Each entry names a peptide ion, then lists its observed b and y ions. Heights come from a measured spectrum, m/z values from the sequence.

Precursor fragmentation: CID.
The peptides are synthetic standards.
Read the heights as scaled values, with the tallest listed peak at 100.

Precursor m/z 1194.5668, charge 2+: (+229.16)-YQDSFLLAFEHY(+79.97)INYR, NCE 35
    636.319 : 100 b3
    1096.588 : 88 b7
    1752.815 : 63 y13
    983.504 : 56 b6
    1292.546 : 53 y9
    1167.625 : 50 b8
    945.398 : 45 y6
    870.419 : 36 b5
    1221.509 : 34 y8
    1405.630 : 33 y10
    1443.736 : 29 b10
    1314.693 : 19 b9
    1074.440 : 17 y7
    1518.714 : 17 y11
    723.351 : 16 b4
    808.339 : 16 y5
    1107.511 : 14 b15(2+)
    521.292 : 13 b2
    912.416 : 13 b12(2+)
    611.258 : 12 y8(2+)
    393.234 : 11 b1
    1580.795 : 11 b11
    1665.782 : 10 y12
    565.309 : 7 y4
    1025.979 : 7 b14(2+)
    452.225 : 6 y3
    790.901 : 6 b11(2+)
    968.958 : 5 b13(2+)
    1867.841 : 5 y14
    833.395 : 4 y12(2+)
    876.911 : 4 y13(2+)
    934.424 : 4 y14(2+)
    998.454 : 4 y15(2+)
    1823.824 : 4 b12
    1936.908 : 4 b13
    759.861 : 3 y11(2+)
    703.319 : 2 y10(2+)
    1995.900 : 2 y15
    646.777 : 1 y9(2+)

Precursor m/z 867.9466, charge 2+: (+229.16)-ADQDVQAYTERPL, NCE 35
    659.320 : 100 b4
    753.873 : 99 b11(2+)
    1076.573 : 86 y9
    416.234 : 44 b2
    1319.659 : 41 y11
    886.447 : 23 b6
    957.484 : 22 b7
    1120.547 : 20 b8
    660.333 : 19 y11(2+)
    849.446 : 19 y7
    758.388 : 16 b5
    778.409 : 13 y6
    802.399 : 13 b12(2+)
    1434.686 : 13 y12
    977.505 : 12 y8
    1350.637 : 12 b10
    615.346 : 10 y5
    385.256 : 9 y3
    1191.600 : 9 y10
    544.293 : 7 b3
    301.207 : 6 b1
    1506.739 : 4 b11
    1221.595 : 3 b9
    514.298 : 2 y4
    717.847 : 1 y12(2+)

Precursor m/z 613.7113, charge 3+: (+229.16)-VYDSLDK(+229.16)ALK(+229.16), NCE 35
    459.331 : 100 y4(2+)
    922.472 : 30 b6
    607.329 : 25 b3
    755.948 : 25 y9(2+)
    675.887 : 11 b8(2+)
    376.276 : 8 y1
    329.239 : 7 b1
    560.397 : 7 y3
    489.360 : 6 y2
    674.416 : 6 y8(2+)
    732.429 : 6 b9(2+)
    616.903 : 5 y7(2+)
    640.369 : 5 b7(2+)
    492.302 : 3 b2
    516.845 : 3 y5(2+)
    573.387 : 3 y6(2+)
    694.361 : 2 b4
    807.445 : 2 b5
    917.655 : 1 y4

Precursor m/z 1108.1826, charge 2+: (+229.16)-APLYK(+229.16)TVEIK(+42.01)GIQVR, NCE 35
    958.083 : 100 y14(2+)
    855.541 : 18 y7
    1915.158 : 15 y14
    1184.700 : 13 y10
    1360.824 : 13 b8
    971.593 : 11 b13(2+)
    1031.665 : 11 b5
    984.584 : 10 y8
    851.021 : 9 b11(2+)
    742.457 : 8 y6
    853.014 : 7 y12(2+)
    1021.127 : 7 b14(2+)
    1473.908 : 7 b9
    907.563 : 6 b12(2+)
    1541.958 : 6 y11
    822.510 : 5 b10(2+)
    1083.652 : 5 y9
    572.352 : 4 y5
    1231.781 : 4 b7
    1644.014 : 4 b10
    1705.021 : 4 y12
    674.407 : 3 b4
    680.916 : 3 b8(2+)
    771.482 : 3 y11(2+)
    1132.713 : 3 b6
    511.344 : 2 b3
    737.458 : 2 b9(2+)
    909.556 : 2 y13(2+)
    1701.035 : 2 b11
    1814.119 : 2 b12
    402.246 : 1 y3
    515.330 : 1 y4

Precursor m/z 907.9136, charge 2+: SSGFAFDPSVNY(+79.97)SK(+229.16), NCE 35
    1103.534 : 100 y7
    712.294 : 31 b7
    820.380 : 31 y4
    1218.561 : 30 y8
    552.270 : 18 y7(2+)
    1006.481 : 12 y6
    718.837 : 10 y10(2+)
    995.447 : 10 b10
    1365.629 : 8 y9
    450.198 : 7 b5
    463.308 : 7 y2
    597.267 : 7 b6
    683.318 : 7 y9(2+)
    376.276 : 6 y1
    706.337 : 6 y3
    792.371 : 6 y11(2+)
    919.449 : 5 y5
    609.784 : 4 y8(2+)
    864.398 : 3 y13(2+)
    379.161 : 2 b4
    1109.490 : 2 b11
    1352.520 : 2 b12
    1436.666 : 2 y10
    1439.552 : 2 b13
    809.346 : 1 b8
    896.378 : 1 b9

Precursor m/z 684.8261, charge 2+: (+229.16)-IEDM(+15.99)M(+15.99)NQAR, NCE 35
    587.324 : 100 b3
    782.328 : 47 y6
    472.297 : 18 b2
    343.254 : 6 b1
    897.355 : 6 y7
    1026.398 : 6 y8

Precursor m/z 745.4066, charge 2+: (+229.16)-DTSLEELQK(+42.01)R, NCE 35
    1145.616 : 100 y9
    904.446 : 93 b6
    586.367 : 73 y4
    775.404 : 72 b5
    715.410 : 58 y5
    345.224 : 46 y2
    1017.530 : 40 b7
    1044.568 : 33 y8
    646.361 : 29 b4
    844.452 : 28 y6
    533.277 : 23 b3
    957.536 : 22 y7
    1315.694 : 21 b9
    446.245 : 15 b2
    658.351 : 10 b9(2+)
    473.283 : 9 y3